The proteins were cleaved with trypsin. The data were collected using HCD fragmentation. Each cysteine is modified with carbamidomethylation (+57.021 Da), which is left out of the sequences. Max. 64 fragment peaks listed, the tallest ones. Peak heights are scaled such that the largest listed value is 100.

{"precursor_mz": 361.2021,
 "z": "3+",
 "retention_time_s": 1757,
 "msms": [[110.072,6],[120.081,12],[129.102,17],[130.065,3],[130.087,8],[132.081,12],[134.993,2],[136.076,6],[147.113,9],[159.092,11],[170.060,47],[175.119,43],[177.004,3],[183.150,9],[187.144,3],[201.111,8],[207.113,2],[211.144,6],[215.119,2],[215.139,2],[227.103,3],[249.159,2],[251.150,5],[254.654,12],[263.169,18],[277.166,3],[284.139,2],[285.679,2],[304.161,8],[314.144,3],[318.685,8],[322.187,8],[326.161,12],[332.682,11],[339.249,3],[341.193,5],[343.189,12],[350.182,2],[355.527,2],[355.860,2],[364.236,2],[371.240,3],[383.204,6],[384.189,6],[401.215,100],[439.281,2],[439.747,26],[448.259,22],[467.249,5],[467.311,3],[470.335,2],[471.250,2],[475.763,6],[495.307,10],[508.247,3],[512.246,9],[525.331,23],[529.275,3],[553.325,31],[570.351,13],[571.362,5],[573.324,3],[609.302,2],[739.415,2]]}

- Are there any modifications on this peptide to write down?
  No, none.

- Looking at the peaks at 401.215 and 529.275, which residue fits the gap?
  A gap of 128.060 fits glutamine (Q), residue mass 128.059.

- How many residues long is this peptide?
  Residues: 8.

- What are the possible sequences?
  WRPIQPER
Reliability: very high
Alternatives: nothing close

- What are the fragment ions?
  175.119 y1, 304.161 y2, 401.215 y3, 201.111 y3 2+, 529.275 y4, 739.415 y6, 448.259 y7 2+, 343.189 b2, 553.325 b4, 277.166 b4 2+, 341.193 b5 2+, 383.204 y3-H2O, 384.189 y3-NH3, 512.246 y4-NH3, 439.747 y7-NH3 2+, 326.161 b2-NH3, 332.682 b5-NH3 2+, 525.331 a4, 355.527 precursor-NH3 3+, 183.150 int(PI-CO), 211.144 int(PI), 227.103 int(PE), 495.307 int(RPIQ), 159.092 imm W, 355.860 precursor-NH3 3+ isotope

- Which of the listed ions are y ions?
  y1, y2, y3, y4, y6 and y7.

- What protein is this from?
  Ceramide kinase-like protein (CERKL, Q49MI3), residues 70 to 77.

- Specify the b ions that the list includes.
  b2, b4 and b5.